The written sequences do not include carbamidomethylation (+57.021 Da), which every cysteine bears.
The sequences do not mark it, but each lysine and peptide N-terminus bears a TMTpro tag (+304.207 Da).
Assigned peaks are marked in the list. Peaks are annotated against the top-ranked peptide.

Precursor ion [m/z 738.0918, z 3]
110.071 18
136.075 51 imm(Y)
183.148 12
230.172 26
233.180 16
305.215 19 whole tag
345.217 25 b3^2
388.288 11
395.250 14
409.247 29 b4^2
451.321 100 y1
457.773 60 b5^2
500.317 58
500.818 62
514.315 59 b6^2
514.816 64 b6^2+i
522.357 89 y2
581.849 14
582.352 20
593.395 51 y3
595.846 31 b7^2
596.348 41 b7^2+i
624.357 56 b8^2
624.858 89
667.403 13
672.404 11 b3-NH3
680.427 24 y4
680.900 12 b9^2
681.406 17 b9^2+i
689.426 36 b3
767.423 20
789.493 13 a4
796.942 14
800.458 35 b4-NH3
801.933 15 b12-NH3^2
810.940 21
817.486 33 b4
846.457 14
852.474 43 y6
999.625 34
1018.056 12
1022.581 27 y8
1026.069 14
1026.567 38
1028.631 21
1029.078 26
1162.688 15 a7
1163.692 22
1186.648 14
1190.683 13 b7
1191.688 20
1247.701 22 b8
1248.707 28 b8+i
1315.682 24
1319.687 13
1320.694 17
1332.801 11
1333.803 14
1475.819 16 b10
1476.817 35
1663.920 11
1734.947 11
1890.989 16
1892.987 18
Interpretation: RVEQPLYGLDGSAAK, very strong
Modified residues: only the fixed ones
Calculated mass: 2211.2509 Da
Share of listed intensity explained: 57%
Bond coverage: 12 of 14
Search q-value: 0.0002
From protein: Serine/threonine-protein kinase tousled-like 2 (TLK2, Q86UE8)
Location: 123-137
Protein's organism: Homo sapiens
Precursor neutral mass: 2211.254 Da
Order not shown by the fragments: R1-E3

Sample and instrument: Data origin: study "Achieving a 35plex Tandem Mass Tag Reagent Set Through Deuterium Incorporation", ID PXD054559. The specimen is from Homo sapiens. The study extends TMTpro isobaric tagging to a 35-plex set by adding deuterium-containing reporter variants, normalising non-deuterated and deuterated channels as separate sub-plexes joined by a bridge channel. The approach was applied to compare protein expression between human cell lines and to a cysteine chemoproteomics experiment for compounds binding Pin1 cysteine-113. Recorded for this sample: material: cells. The enzyme used for digestion was trypsin. The technique used to fragment the peptides was HCD.